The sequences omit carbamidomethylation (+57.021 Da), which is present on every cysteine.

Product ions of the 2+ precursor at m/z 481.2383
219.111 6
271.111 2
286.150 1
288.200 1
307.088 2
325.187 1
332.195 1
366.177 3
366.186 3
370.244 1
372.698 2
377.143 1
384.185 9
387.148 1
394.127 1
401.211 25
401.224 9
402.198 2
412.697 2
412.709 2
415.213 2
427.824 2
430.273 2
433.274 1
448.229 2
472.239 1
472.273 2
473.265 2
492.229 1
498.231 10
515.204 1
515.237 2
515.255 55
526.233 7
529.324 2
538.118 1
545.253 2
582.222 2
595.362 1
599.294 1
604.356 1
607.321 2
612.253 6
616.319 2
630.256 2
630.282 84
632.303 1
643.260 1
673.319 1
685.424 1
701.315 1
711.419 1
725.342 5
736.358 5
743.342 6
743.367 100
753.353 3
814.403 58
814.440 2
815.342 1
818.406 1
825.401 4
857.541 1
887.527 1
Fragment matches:
401.21 → y3 +PER
515.26 → y4 +N
630.28 → y5 +D
743.37 → y6 +L
814.40 → y7 +A
219.11 → b2 +FA
332.20 → b3 +L
286.15 → y2-18
384.19 → y3-17
498.23 → y4-17
472.24 → parent-18(2+)
Peptide candidates:
* FALDNPER [near certain, 99%]
Chemical formula: C42H64N12O14
Theoretical neutral mass: 960.4665 Da
Precursor error: -4.6 ppm
Explained intensity: 74%
Bond coverage: 5 of 7
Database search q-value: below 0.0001
Taxon: Caulobacter vibrioides
Neutral mass: 960.462 Da
Termini: one end was not made by the enzyme
Residues whose order the peaks leave open: P6-R8

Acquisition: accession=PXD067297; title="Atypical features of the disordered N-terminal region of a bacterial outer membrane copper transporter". Sample: Caulobacter vibrioides NA1000. The sample: strain: NA1000; medium: PYE. Digestion: trypsin. Tandem mass spectra were obtained on timsTOF Pro.